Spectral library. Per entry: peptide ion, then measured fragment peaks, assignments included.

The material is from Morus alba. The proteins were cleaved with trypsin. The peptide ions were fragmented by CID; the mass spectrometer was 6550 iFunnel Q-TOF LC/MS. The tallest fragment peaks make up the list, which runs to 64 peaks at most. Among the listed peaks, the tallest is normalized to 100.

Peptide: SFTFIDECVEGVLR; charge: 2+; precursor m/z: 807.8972
57.0679 24
70.0650 25
74.0591 29 imm. T
84.0783 28
86.0947 90 imm. L/I
127.0832 32
130.0627 20
130.1027 16
169.0951 17
173.1258 21
175.1178 16 y1
189.0874 15
207.1127 88 a2
221.1320 41
227.1716 21
235.1050 52 b2
246.1264 24
249.1215 23 internal FT
261.1632 23
282.1747 24
284.1387 21
288.1996 56 y2
318.1497 24 b3-H2O
336.1541 44 b3
339.1998 16
351.1609 17
388.2670 20
431.2245 19
449.6938 15
465.2122 100 b4-H2O
466.7288 22
483.2165 21 b4
519.2496 21
521.1672 15
573.3284 15 y5
575.1426 22
596.3083 20 b5
639.8240 17
684.8674 20
690.8392 25 y12^2
733.3282 15
734.3423 16
744.8183 24
759.9920 18
775.4013 22 y7
776.0880 18
780.3466 18
797.2247 19
798.8871 22 p-H2O^2
799.4621 15
852.9331 16
887.7129 17
904.4542 24 y8
930.7126 18
952.5062 24
966.4128 16
970.7691 28
1007.0248 19
1019.4708 47 y9
1132.5696 48 y10
1262.5472 24
1271.6670 14
1279.6401 15 y11
1520.8320 21
Estimated confidence: 99%

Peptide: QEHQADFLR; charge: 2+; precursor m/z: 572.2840
72.0796 5
86.0948 10 imm. L/I
110.0700 19 imm. H
120.0774 5 imm. F
121.0817 6
123.0541 8
129.0990 11
152.0387 5
157.1343 5
173.1282 8
175.1171 8 y1
183.1510 8
212.1004 11
219.0916 4
226.1535 5
229.2056 4
230.1103 11 a2
240.1017 6 b2-H2O
258.1073 6 b2
265.0469 5
266.1242 5 internal HQ
302.1654 6 y5-H2O^2
354.0833 5
391.2053 5
400.2580 5
418.6610 6
428.1953 15
435.2731 15 y3
436.7300 5
438.2119 7
443.7200 32 y7^2
452.1905 7
461.1956 5
466.2385 6
472.7260 13
484.1969 6
484.7390 6
498.7397 5
506.2043 9 b4-NH3
508.2426 17 y8^2
508.7333 4
523.2216 7 b4
531.5746 8
534.8965 12
546.2513 5
551.2896 5
557.2905 4
558.6679 5
560.6263 5
563.2769 100 p-H2O^2
563.7695 53 p-NH3^2
564.5560 4
570.2282 4
621.3356 15 y5
644.3397 10
709.8504 9
728.9245 8
733.3676 6
749.3893 5 y6
765.8817 5
790.3539 7
886.4429 8 y7
943.4510 10
997.4999 11 y8-H2O
Estimated confidence: 99%

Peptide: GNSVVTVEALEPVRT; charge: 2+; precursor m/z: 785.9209
72.0796 47 imm. V
84.0800 56
86.0980 77 imm. L/I
102.0390 40
120.0794 62
172.0728 40 b2
216.0941 30
224.0594 28
241.0866 66
312.1599 31
320.1207 39
322.1497 41
323.1459 51
340.1570 58 b4-H2O
358.1704 51 b4
386.1367 35
395.2058 30
408.2272 35
412.2195 58
424.1835 46
439.2258 61 b5-H2O
457.2491 44 b5
467.2719 67
468.3447 34
472.2803 63 y4
473.3029 86
504.4054 81
523.2643 40
531.2438 50
552.1899 60
558.2926 37 b6
567.5375 80
577.8060 59
601.3344 52 y5
602.2072 32
602.3293 53
607.3489 51 y11^2
632.9245 35
657.3533 48 b7
676.9417 83
695.3729 57
698.7559 29
711.8550 32
715.4116 34
750.3815 28
768.3998 39 b8-H2O
771.7559 53
772.3748 61
773.8377 34
779.3113 55
838.8109 40
894.4836 36
914.4916 77 y8
915.4811 44
969.4472 32
1028.4508 30
1063.5596 32
1096.4327 28
1114.6123 100 y10
1114.6627 39
1115.5938 44
1153.5552 34
1213.6737 36 y11
1214.6820 40 y11+i
Estimated confidence: 98%